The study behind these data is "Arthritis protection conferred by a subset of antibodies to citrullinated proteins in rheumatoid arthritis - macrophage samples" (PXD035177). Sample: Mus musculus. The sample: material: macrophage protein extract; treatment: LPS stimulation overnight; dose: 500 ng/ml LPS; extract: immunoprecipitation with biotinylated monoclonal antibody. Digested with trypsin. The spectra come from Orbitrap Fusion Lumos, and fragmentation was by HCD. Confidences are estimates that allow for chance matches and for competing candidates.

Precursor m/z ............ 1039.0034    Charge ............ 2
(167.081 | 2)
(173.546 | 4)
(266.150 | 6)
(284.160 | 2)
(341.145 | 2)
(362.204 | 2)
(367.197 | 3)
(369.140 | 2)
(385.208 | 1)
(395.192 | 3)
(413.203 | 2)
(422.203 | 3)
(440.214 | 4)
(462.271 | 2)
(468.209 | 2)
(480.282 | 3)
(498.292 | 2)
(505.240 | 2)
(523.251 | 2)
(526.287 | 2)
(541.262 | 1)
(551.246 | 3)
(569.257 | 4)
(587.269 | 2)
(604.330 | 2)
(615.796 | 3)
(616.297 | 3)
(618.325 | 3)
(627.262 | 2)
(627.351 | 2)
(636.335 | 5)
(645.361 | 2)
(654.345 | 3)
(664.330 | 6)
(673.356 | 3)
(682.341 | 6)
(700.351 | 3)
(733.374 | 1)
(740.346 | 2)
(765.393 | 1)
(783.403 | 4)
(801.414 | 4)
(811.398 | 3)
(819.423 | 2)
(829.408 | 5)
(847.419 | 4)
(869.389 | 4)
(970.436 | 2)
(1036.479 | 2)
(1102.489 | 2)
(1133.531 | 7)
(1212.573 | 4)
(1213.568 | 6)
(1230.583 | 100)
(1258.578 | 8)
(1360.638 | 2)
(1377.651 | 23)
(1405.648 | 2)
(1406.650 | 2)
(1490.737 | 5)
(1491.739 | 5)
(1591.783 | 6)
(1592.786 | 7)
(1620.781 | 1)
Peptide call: SS[Formyl]PSVTLFPPSSEELETNK - 0.25 / SSPS[Formyl]VTLFPPSSEELETNK - 0.25 / S[Formyl]SPSVTLFPPSSEELETNK - 0.25 / [Formyl]-SSPSVTLFPPSSEELETNK - 0.20
Localization is not certain.
Observed mass: 2075.992 Da
Peak annotations, assuming the first: [(362.204, "y3"), (604.330, "y5"), (733.374, "y6"), (1036.479, "y9"), (1133.531, "y10"), (1230.583, "y11"), (615.796, "y11++"), (1377.651, "y12"), (1490.737, "y13"), (1591.783, "y14"), (587.269, "b6"), (700.351, "b7"), (847.419, "b8"), (1212.573, "y11-H2O"), (1213.568, "y11-NH3"), (1360.638, "y12-NH3"), (369.140, "b4-H2O"), (468.209, "b5-H2O"), (569.257, "b6-H2O"), (682.341, "b7-H2O"), (829.408, "b8-H2O"), (819.423, "a8"), (266.150, "int PSV-H2O"), (284.160, "int PSV"), (385.208, "int PSVT"), (498.292, "int PSVTL"), (627.262, "int PPSSEE"), (645.361, "int PSVTLF"), (616.297, "y11++ iso1"), (1491.739, "y13 iso1"), (1592.786, "y14 iso1")]